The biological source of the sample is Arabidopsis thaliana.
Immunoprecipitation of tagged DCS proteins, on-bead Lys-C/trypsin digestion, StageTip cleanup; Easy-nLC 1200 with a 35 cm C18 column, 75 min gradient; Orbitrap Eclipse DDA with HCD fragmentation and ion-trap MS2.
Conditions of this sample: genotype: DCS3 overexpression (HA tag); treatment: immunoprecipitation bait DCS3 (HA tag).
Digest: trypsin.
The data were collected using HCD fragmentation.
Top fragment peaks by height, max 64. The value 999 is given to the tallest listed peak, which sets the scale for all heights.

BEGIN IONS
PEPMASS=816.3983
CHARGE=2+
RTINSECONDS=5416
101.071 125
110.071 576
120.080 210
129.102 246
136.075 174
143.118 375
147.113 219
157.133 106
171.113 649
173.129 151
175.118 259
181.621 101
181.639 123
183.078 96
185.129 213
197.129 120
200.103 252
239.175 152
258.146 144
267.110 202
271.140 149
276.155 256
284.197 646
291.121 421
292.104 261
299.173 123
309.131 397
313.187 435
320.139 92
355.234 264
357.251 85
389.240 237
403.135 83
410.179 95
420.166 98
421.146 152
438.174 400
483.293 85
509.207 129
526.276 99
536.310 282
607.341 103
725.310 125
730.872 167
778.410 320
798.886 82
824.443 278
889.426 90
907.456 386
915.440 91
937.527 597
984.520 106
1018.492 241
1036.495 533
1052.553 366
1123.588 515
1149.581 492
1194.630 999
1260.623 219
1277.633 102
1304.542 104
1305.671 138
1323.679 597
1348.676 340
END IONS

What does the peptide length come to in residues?
The peptide is 15 residues long.

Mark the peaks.
175.118	y1
526.276	y4
824.443	y7
937.527	y8
1052.553	y9
1123.588	y10
1194.630	y11
1323.679	y12
730.872	y13 2+
309.131	b3
438.174	b4
509.207	b5
1305.671	y12-H2O
291.121	b3-H2O
292.104	b3-NH3
420.166	b4-H2O
421.146	b4-NH3
410.179	a4
157.133	internal-AL-CO
185.129	internal-AL
267.110	internal-HE
299.173	internal-INA
110.071	immonium H
120.080	immonium F

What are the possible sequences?
GNHEAADINALFGFR (99%)

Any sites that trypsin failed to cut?
The peptide contains none.

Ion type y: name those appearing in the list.
y1, y4, y7, y8, y9, y10, y11, y12 and y13.

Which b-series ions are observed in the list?
b3, b4 and b5.

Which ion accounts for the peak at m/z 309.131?
The peak at m/z 309.131 belongs to b3, i.e. the first 3 residues (GNH), charge 1+.